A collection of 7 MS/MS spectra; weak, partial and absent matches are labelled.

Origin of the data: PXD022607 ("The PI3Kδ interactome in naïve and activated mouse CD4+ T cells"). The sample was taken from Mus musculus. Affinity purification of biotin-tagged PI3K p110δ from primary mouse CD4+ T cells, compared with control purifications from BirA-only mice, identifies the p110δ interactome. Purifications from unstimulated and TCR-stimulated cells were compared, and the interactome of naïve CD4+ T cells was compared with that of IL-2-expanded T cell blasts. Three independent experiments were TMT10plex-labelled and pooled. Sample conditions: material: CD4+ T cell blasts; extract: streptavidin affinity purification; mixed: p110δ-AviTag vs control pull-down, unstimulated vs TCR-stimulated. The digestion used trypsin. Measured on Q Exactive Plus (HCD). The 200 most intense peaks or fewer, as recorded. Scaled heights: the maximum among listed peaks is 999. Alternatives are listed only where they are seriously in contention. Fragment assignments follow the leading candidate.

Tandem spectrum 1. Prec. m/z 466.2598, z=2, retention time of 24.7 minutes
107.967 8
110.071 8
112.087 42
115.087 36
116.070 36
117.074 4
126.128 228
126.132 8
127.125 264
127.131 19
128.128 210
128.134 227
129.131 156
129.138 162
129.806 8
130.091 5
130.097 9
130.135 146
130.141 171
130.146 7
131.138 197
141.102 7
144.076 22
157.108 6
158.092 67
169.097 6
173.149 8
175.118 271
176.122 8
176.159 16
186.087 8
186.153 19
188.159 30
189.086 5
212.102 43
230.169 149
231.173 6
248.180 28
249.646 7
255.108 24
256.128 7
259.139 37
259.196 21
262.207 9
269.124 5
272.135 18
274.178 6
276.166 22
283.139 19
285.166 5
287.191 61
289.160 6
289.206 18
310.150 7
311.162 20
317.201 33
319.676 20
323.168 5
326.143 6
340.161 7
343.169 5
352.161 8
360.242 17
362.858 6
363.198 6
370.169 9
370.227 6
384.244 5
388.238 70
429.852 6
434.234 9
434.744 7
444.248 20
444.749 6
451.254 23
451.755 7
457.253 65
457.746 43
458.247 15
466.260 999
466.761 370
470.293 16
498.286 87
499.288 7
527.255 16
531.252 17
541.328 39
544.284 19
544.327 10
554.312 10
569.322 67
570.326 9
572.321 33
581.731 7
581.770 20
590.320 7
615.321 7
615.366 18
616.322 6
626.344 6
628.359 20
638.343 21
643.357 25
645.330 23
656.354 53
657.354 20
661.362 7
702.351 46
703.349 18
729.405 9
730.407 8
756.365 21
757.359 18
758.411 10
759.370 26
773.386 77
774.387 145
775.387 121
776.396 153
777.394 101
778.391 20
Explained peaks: 175.12 -> y1 +R, 276.17 -> y2 +T, 363.20 -> y3 +S, 434.23 -> y4 +A, 645.33 -> y6 +PN, 323.17 -> y6 2+, 287.19 -> b1 +(+229.16)-G, 384.24 -> b2 +P, 498.29 -> b3 +N, 569.32 -> b4 +A, 656.35 -> b5 +S, 157.11 -> y1-H2O, 158.09 -> y1-NH3, 259.14 -> y2-NH3, 531.25 -> y5-NH3, 638.34 -> b5-H2O, 259.20 -> a1, 470.29 -> a3, 541.33 -> a4, 628.36 -> a5, 457.25 -> p-H2O 2+, 457.75 -> p-NH3 2+, 466.26 -> p 2+, 283.14 -> internal-PNA, 370.17 -> internal-PNAS, 112.09 -> imm(R-NH3), 230.17 -> cleaved tag, 126.13 -> reporter ion, 126.13 -> reporter ion, 127.13 -> reporter ion, 127.13 -> reporter ion, 128.13 -> reporter ion, 128.13 -> reporter ion, 129.13 -> reporter ion, 129.14 -> reporter ion, 130.14 -> reporter ion, 130.14 -> reporter ion, 130.15 -> reporter ion, 131.14 -> reporter ion, 176.12 -> y1 13C, 231.17 -> cleaved tag 13C, 458.25 -> p-NH3 2+ 13C, 466.76 -> p 2+ 13C, 499.29 -> b3 13C, 570.33 -> b4 13C, 657.35 -> b5 13C
Best candidate: (+229.16)-GPNASTR (confidence 0.80)

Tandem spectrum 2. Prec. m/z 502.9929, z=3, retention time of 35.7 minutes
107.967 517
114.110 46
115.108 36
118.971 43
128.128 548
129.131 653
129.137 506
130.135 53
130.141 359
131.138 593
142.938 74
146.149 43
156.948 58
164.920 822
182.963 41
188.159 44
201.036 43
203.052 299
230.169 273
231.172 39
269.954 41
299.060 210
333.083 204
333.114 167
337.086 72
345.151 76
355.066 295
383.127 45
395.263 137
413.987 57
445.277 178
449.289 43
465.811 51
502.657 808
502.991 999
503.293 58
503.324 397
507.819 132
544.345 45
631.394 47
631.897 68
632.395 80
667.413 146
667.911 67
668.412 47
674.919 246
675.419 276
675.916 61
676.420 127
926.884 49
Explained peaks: none made
Best candidate: unidentified

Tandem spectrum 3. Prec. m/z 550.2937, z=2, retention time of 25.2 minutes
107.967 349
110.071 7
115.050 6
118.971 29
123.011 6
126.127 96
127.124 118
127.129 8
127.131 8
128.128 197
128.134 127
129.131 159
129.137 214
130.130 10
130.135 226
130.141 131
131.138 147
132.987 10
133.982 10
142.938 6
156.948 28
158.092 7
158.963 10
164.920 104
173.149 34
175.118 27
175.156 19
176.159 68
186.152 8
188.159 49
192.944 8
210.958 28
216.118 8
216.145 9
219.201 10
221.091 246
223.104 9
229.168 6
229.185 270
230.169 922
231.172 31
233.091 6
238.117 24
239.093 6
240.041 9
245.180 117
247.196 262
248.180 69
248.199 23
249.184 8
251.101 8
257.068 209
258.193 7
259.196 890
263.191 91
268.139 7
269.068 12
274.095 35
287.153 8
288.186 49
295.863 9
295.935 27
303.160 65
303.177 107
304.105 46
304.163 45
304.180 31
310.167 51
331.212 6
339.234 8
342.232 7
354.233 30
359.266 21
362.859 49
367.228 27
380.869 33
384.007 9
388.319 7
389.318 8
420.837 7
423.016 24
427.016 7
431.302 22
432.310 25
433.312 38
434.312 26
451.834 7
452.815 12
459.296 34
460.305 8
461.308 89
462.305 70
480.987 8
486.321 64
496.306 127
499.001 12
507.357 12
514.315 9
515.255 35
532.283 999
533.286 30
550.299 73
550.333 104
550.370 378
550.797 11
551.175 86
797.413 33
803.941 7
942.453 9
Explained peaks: none made
Best candidate: no confident match

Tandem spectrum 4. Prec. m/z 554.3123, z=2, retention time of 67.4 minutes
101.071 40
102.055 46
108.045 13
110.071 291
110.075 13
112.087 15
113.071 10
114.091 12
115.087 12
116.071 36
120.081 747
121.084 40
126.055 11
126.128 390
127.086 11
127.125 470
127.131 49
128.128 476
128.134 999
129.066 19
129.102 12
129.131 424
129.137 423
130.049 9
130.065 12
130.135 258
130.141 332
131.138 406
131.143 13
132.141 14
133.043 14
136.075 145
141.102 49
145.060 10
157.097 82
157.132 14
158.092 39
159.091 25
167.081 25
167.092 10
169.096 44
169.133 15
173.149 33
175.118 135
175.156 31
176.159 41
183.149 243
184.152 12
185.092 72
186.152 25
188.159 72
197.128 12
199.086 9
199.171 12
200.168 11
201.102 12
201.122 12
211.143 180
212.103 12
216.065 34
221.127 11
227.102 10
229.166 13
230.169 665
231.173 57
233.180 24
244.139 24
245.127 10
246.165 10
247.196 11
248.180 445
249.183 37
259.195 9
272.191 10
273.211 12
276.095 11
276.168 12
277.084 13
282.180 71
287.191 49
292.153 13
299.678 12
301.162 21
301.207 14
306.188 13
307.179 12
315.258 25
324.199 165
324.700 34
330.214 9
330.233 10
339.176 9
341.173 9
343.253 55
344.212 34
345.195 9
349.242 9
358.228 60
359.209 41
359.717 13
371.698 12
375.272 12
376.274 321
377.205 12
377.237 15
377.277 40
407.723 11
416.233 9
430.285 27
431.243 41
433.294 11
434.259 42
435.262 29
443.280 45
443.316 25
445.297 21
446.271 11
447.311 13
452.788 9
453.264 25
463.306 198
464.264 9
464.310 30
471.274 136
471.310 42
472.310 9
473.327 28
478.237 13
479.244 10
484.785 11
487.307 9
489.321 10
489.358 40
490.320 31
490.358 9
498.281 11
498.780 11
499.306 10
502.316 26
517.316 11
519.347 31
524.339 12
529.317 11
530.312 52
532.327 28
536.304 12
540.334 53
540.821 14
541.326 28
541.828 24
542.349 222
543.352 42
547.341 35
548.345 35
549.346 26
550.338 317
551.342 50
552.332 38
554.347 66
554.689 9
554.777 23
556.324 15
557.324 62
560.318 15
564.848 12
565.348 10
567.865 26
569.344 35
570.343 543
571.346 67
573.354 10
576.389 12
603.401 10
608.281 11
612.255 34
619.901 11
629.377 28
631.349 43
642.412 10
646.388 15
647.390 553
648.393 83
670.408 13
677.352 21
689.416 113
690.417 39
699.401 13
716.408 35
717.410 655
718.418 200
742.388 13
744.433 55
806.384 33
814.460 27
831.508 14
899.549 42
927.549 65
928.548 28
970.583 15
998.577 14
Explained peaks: none made
Best candidate: no peptide assigned

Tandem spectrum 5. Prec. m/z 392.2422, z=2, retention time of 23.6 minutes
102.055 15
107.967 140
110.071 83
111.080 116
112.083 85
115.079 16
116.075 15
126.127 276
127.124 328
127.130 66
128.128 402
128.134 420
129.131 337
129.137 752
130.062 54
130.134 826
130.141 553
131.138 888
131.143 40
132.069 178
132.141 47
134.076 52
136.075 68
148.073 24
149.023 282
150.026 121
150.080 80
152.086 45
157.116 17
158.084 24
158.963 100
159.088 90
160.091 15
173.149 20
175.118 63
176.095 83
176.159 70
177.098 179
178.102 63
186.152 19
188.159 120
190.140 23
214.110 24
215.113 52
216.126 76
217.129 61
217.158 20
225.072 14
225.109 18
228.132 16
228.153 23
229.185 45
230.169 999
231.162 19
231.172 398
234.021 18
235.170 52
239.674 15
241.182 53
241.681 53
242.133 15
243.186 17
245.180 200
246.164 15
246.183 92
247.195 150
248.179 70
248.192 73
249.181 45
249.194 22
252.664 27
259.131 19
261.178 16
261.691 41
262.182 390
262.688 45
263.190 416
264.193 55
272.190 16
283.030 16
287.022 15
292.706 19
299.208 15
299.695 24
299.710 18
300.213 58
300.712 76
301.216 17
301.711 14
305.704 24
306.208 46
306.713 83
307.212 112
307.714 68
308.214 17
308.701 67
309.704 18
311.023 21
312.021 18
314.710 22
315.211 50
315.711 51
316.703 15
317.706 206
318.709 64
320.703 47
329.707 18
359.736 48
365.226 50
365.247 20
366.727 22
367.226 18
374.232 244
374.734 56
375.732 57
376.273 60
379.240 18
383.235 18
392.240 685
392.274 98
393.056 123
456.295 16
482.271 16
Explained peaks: none made
Best candidate: unknown

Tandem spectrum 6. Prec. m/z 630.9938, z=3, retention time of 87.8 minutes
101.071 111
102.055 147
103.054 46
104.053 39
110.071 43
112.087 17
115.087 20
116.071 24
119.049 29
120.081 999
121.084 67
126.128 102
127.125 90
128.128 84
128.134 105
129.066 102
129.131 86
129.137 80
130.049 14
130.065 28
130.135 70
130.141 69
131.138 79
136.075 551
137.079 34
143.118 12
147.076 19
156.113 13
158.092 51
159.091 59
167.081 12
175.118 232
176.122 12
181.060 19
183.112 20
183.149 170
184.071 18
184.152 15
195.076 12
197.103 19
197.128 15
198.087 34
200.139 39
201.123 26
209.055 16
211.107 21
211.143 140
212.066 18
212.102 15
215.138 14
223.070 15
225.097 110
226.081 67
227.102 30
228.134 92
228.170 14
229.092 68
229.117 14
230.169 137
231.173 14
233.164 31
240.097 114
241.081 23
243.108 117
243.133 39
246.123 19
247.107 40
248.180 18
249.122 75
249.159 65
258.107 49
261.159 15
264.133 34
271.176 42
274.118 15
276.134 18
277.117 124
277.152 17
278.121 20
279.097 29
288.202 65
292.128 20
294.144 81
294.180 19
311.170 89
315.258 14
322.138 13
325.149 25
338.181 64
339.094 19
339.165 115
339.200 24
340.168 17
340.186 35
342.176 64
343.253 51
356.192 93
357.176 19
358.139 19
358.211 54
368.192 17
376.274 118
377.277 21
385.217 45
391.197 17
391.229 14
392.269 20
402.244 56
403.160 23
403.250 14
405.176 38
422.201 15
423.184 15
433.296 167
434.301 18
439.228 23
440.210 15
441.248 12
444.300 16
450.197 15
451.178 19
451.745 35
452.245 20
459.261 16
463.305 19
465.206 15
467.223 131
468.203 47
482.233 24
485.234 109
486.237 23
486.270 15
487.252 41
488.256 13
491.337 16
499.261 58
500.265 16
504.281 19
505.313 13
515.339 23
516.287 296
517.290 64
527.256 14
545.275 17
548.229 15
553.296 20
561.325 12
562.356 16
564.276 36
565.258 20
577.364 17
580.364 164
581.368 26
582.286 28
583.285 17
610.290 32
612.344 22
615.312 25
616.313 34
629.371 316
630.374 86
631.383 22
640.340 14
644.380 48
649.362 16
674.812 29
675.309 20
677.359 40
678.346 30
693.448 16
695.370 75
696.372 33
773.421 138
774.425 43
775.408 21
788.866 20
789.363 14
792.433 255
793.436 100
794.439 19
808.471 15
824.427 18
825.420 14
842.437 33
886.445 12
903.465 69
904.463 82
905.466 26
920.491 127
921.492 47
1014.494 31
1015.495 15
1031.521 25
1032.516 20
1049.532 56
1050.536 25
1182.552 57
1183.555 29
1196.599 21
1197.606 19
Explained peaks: 376.27 -> y1 +K(+229.16), 433.30 -> y2 +G, 580.36 -> y3 +F, 693.45 -> y4 +I, 808.47 -> y5 +D, 486.27 -> y6 2+ +Y, 343.25 -> b1 +(+229.16)-I, 444.30 -> b2 +T, 515.34 -> b3 +A, 644.38 -> b4 +E, 773.42 -> b5 +E, 562.36 -> y3-H2O, 315.26 -> a1, 102.06 -> imm(E), 104.05 -> imm(M), 120.08 -> imm(F), 136.08 -> imm(Y), 230.17 -> cleaved tag, 126.13 -> reporter ion, 127.13 -> reporter ion, 128.13 -> reporter ion, 128.13 -> reporter ion, 129.13 -> reporter ion, 129.14 -> reporter ion, 130.14 -> reporter ion, 130.14 -> reporter ion, 131.14 -> reporter ion, 121.08 -> imm(F) 13C, 137.08 -> imm(Y) 13C, 231.17 -> cleaved tag 13C, 377.28 -> y1 13C, 434.30 -> y2 13C, 581.37 -> y3 13C, 774.43 -> b5 13C
Best candidate: (+229.16)-ITAEEM(+15.99)YDIFGK(+229.16) (confidence 0.45)

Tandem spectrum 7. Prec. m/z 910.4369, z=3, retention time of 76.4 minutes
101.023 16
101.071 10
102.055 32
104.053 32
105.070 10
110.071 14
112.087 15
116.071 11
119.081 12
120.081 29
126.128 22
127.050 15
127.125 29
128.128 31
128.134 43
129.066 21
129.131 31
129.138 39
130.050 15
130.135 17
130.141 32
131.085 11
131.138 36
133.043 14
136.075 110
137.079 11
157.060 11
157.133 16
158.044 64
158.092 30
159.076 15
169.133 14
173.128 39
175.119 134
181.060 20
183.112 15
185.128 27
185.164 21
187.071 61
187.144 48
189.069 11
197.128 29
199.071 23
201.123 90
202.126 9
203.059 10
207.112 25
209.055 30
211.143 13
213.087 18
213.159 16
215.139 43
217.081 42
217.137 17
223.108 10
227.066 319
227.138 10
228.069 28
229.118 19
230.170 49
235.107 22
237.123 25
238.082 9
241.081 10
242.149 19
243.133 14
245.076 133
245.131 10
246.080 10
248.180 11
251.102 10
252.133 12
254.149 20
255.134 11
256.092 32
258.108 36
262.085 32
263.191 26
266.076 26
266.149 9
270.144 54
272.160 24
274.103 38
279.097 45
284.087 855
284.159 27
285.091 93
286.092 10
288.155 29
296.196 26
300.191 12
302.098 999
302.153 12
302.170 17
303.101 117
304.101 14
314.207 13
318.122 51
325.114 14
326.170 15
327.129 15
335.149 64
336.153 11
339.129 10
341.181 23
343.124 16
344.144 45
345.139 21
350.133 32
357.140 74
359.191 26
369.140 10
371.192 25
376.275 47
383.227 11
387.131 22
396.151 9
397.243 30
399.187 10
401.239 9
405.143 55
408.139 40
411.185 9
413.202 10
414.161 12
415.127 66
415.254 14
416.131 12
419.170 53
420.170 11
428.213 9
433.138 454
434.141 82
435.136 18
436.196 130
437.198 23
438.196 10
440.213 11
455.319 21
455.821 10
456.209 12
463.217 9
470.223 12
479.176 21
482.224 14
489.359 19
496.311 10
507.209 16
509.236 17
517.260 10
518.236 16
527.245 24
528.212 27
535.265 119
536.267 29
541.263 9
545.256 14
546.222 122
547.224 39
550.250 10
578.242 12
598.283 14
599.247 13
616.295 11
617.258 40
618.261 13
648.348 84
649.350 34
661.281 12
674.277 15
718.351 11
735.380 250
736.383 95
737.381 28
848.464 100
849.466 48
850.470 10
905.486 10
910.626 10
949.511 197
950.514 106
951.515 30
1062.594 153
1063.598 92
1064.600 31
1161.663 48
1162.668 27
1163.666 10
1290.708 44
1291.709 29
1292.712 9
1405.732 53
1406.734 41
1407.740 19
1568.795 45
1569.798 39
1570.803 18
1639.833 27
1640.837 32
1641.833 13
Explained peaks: none made
Best candidate: no confident match